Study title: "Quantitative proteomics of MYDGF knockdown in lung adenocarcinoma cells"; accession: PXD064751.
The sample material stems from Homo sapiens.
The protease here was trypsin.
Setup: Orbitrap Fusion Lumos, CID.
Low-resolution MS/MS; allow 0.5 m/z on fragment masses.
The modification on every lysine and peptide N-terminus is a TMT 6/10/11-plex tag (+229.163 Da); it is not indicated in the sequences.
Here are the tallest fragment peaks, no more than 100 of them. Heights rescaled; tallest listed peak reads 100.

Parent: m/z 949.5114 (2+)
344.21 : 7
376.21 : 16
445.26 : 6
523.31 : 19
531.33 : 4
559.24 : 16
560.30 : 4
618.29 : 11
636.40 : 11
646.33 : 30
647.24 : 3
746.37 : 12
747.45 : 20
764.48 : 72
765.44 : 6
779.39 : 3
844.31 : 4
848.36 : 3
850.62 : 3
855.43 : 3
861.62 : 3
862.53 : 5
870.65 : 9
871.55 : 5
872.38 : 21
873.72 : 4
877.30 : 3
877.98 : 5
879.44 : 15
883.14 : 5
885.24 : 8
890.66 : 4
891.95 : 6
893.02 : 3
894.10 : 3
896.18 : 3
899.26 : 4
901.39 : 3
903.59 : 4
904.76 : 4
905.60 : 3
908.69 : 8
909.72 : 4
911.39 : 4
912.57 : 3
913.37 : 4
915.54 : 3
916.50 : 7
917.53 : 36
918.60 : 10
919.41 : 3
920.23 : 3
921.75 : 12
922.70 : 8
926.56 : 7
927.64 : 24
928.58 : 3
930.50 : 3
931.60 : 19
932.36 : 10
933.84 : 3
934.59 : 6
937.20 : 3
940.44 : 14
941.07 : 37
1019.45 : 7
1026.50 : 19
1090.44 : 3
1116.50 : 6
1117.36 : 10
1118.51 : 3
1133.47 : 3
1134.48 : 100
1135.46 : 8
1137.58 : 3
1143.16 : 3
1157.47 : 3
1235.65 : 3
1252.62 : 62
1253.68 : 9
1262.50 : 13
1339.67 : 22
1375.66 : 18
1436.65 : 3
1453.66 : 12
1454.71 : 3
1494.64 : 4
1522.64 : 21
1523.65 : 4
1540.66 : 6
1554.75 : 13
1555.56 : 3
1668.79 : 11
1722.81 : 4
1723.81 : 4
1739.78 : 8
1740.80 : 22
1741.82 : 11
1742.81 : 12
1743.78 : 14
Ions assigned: 376.21: y1, 523.31: y2, 636.40: y3, 764.48: y4, 879.44: y5, 1026.50: y6, 1252.62: y8, 1339.67: y9, 1453.66: y10, 1554.75: y11, 344.21: b1, 445.26: b2, 559.24: b3, 646.33: b4, 872.38: b6, 1019.45: b7, 1134.48: b8, 1262.50: b9, 1375.66: b10, 1522.64: b11, 746.37: y4-H2O, 747.45: y4-NH3, 862.53: y5-NH3, 1137.58: y7-H2O, 1235.65: y8-NH3, 1436.65: y10-NH3, 855.43: b6-NH3, 1116.50: b8-H2O, 1117.36: b8-NH3, 531.33: a3, 618.29: a4 or y3-H2O, 940.44: precursor-H2O++, 560.30: b3 isotope, 647.24: b4 isotope, 765.44: y4 isotope, 1118.51: b8-NH3 isotope, 1135.46: b8 isotope, 1253.68: y8 isotope, 1454.71: y10 isotope, 1523.65: b11 isotope, 1555.56: y11 isotope
Plausible peptides:
1. NTNSPEFDQLFK (prob. 99%)
Molecular formula: C80[13C]8H134N18[15N]2O26; Monoisotopic mass: 1896.9987 Da; Share of listed intensity explained: 60%; Protein's organism: Homo sapiens; Order not shown by the fragments: P5-E6